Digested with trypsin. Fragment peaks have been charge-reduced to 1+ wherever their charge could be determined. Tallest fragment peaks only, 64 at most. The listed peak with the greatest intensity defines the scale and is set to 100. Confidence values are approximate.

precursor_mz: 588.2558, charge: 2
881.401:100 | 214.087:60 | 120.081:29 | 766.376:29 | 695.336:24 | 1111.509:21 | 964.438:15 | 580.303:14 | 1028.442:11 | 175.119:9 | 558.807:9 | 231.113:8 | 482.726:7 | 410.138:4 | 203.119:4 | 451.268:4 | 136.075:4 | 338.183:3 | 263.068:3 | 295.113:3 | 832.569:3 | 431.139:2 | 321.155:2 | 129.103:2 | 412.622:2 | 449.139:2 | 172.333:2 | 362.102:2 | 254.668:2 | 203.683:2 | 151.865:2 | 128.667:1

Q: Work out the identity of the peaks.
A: y1 +R (175.12) | y2 +Y (338.18) | y3 +L (451.27) | y4 +E (580.30) | y5 +D (695.34) | y6 +A (766.38) | y7 +D (881.40) | y8 +M[Oxidation] (1028.44) | b2 +FM[Oxidation] (295.11) | b3 +D (410.14) | y2-17 (321.16) | y8-64 (964.44) | b2-64 (231.11) | internal M[Oxidation]D (263.07) | internal DADE (431.14) | immonium F (120.08) | immonium Y (136.08)

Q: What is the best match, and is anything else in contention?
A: FM[Oxidation]DADELYR
Probability correct: 99%

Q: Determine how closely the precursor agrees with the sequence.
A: The m/z calculates to 588.2555, so the error is +0.5 ppm.

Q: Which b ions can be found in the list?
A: b2 and b3.

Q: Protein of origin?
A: RING-type E3 ubiquitin transferase (SFRICE_000945, A0A2H1WY04, Spodoptera frugiperda), residues 208 to 216; it is shared, with other genes numbering 2.

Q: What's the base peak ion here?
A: The peak at m/z 881.401 comes from y7, that is, the last 7 residues (DADELYR), charge 1+.